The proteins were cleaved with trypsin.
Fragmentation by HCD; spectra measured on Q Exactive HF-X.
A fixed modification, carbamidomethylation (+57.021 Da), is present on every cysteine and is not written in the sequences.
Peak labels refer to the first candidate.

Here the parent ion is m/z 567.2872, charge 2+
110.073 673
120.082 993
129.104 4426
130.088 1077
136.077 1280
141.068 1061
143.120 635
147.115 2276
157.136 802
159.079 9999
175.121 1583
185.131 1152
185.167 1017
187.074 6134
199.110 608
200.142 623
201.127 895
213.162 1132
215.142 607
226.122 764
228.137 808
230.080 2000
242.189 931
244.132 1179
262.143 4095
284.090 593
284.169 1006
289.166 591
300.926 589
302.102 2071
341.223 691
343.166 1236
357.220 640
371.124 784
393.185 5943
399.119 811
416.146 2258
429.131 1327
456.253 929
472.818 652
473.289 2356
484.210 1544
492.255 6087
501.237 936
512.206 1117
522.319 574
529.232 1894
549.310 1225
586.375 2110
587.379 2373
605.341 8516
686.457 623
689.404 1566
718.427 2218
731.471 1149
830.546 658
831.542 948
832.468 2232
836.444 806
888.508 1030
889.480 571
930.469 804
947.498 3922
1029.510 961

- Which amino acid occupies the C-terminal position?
  K (lysine).

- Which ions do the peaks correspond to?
  y1 (147.115); y2 (262.143); y3 (393.185); y4 (492.255); y5 (605.341); y6 (718.427); y7 (832.468); y8 (947.498); b2 (187.074); b3 (302.102); b4 (416.146); b5 (529.232); y1-H2O (129.104); y1-NH3 (130.088); y2-H2O (244.132); y8-NH3 (930.469); b3-H2O (284.090); b4-NH3 (399.119); b5-NH3 (512.206); a2 (159.079); a5 (501.237); internal IV-CO (185.167); internal NI-CO (200.142); internal IV (213.162); internal NI (228.137); internal DN (230.080); internal NII (341.223); internal DNI (343.166); internal DNII (456.253)

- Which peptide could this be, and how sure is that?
  DADNIIVMDK - 99%

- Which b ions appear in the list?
  b2, b3, b4 and b5.

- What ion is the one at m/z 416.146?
  m/z 416.146 is identified as b4, representing the first 4 residues (DADN), charge 1+.

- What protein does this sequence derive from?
  ABC transporter ATP-binding protein (RAK27_01380, A0AAW9JUH4, Carnobacterium maltaromaticum), residues 590 to 599.

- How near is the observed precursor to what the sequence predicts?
  With a calculated m/z of 567.2790, the error comes to +14.5 ppm.